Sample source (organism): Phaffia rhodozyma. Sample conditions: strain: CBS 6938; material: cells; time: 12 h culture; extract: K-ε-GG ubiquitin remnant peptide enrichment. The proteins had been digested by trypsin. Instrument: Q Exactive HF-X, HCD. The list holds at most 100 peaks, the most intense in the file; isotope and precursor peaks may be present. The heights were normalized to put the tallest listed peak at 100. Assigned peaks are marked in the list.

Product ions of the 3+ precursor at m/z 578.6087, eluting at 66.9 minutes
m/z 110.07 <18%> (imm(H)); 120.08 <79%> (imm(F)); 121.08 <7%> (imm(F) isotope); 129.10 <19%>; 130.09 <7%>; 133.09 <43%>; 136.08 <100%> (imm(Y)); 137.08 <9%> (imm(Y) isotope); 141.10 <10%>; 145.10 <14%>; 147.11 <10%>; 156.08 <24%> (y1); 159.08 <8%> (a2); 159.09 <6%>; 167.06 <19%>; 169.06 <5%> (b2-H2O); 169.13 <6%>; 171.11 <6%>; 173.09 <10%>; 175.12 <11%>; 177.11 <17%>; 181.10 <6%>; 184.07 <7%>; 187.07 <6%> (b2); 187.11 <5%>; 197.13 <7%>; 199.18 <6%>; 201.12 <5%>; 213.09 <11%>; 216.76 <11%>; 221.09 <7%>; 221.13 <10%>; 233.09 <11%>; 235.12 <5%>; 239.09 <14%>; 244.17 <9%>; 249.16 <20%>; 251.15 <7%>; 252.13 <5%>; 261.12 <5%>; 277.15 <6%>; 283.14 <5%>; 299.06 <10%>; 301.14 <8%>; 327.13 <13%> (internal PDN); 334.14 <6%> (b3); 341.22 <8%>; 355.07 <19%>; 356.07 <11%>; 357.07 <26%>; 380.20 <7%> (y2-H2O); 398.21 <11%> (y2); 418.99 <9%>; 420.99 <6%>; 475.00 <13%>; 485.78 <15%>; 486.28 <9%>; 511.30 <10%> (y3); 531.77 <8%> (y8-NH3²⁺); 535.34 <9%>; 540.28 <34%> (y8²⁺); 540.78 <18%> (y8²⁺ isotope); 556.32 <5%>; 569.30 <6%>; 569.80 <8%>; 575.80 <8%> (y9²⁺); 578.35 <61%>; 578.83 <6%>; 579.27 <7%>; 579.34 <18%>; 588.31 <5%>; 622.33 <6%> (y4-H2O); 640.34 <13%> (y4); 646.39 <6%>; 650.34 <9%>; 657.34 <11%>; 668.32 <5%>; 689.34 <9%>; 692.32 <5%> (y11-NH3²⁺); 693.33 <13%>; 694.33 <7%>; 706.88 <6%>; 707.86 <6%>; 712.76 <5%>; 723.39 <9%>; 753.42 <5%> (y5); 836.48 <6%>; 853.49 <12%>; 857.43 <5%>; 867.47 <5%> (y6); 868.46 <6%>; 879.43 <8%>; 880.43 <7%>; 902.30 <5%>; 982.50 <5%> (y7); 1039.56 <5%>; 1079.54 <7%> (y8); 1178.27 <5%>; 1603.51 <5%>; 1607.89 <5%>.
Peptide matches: {"EGFYSAPDNLELK[GG]H": "almost certain, 99%"}
Chemical formula: C77H112N20O26 | Precursor mass error: -0.8 ppm | Intensity explained: 36% | Cleavages seen: 11 of 13 | Protein's organism: Phaffia rhodozyma | Observed mass: 1732.804 Da | Stretches of unproven order: E1-G2, Y4-S5